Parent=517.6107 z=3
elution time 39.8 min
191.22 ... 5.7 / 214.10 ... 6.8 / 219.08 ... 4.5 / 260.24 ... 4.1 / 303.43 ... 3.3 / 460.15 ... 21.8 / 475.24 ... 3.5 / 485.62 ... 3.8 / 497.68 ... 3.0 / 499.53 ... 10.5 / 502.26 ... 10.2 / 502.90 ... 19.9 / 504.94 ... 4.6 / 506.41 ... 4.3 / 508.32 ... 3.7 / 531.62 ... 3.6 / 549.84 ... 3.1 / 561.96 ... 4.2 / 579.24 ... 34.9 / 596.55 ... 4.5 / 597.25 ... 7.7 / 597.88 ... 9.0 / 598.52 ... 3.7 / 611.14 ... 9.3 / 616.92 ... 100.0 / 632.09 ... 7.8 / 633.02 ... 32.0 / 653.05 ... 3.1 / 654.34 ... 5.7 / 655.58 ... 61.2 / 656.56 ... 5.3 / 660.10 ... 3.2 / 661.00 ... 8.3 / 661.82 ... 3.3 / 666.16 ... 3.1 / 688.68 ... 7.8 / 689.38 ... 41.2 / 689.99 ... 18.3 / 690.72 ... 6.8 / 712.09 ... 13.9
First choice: (cam)-ALDEATKYALDRK
Estimated confidence: 0.80
Other contenders: -
Neutral mass: 1549.810 Da
Fragment annotation:
y10²⁺	597.88
y11²⁺ +D	655.58
y12²⁺ +L	712.09
a2	214.10

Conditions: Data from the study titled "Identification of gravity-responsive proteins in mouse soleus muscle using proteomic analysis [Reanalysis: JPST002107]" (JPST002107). Taxon: Mus musculus. Recorded for this sample: strain: C57BL/6J; material: soleus muscle; treatment: hypergravity. Digest: trypsin. Mass spectrometer: LTQ Orbitrap Elite. Low-resolution MS/MS; allow 0.5 m/z on fragment masses.